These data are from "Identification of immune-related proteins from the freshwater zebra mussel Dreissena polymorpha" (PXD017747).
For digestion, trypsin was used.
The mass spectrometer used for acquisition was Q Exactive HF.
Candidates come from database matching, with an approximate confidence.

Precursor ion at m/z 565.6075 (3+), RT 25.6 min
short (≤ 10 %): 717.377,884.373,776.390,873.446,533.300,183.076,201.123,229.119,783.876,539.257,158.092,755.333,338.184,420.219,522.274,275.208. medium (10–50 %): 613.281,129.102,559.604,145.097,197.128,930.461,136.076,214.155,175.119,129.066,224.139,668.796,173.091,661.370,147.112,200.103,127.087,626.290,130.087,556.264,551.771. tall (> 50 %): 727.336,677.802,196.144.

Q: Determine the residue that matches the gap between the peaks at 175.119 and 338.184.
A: Gap 163.065: tyrosine (Y), residue mass 163.063.

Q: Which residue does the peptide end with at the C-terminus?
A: R, that is, arginine.

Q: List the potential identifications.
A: QIVENAREESSNYR
How sure: 0.99

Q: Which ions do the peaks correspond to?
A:
  136.08 immonium Y
  158.09 y1-NH3
  175.12 y1
  201.12 VE-CO internal
  214.16 a2
  224.14 b2-H2O
  229.12 VE internal
  338.18 y2
  539.26 y4
  556.26 y9++
  559.60 precursor-H2O+++
  613.28 y10++
  626.29 y5
  668.80 y11-H2O++
  677.80 y11++
  727.34 y12++
  755.33 y6
  783.88 y13++
  884.37 y7

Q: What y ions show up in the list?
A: y1, y2, y4, y5, y6, y7, y9, y10, y11, y12 and y13.

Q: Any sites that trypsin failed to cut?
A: Yes: after R7 (1 in all).

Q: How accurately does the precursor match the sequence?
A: The theoretical m/z is 565.6079, which gives an error of -0.8 ppm.